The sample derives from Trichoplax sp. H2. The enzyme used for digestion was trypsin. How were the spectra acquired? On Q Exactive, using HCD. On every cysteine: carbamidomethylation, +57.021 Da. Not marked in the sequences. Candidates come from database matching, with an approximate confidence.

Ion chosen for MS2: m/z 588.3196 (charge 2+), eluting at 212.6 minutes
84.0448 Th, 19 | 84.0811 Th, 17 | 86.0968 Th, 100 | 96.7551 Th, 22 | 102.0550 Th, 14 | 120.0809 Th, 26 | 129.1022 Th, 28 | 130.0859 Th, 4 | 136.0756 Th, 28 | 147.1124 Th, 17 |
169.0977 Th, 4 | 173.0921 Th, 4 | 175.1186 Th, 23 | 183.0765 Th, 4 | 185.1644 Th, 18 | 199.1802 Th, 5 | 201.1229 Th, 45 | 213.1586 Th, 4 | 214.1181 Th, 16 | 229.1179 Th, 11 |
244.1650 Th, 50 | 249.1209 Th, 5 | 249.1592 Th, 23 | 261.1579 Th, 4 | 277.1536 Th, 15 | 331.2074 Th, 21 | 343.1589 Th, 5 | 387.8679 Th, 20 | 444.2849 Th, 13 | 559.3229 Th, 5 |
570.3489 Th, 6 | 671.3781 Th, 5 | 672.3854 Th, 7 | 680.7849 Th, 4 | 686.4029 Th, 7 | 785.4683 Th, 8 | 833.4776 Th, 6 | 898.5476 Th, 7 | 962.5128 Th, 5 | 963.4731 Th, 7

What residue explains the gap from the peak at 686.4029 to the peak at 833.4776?
Observed difference: 147.0747. Matching residue: phenylalanine (F). Residue mass: 147.0684.

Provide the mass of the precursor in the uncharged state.
Neutral mass = 2 × (m/z − 1.00728) = 1174.625 Da.

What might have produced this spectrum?
GGVEFIESIPK
Certainty: 0.99

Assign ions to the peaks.
84.0448: imm(E-H2O) | 84.0811: imm(K-NH3) | 86.0968: imm(L/I) | 102.0550: imm(E) | 120.0809: imm(F) | 129.1022: y1-H2O | 130.0859: y1-NH3 | 147.1124: y1 | 214.1181: b3 | 244.1650: y2 | 343.1589: b4 | 444.2849: y4 | 686.4029: y6 | 833.4776: y7 | 962.5128: y8

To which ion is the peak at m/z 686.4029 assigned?
m/z 686.4029 is assigned as y6, that is, the last 6 residues (IESIPK), charge 1+.

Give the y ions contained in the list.
y1, y2, y4, y6, y7 and y8.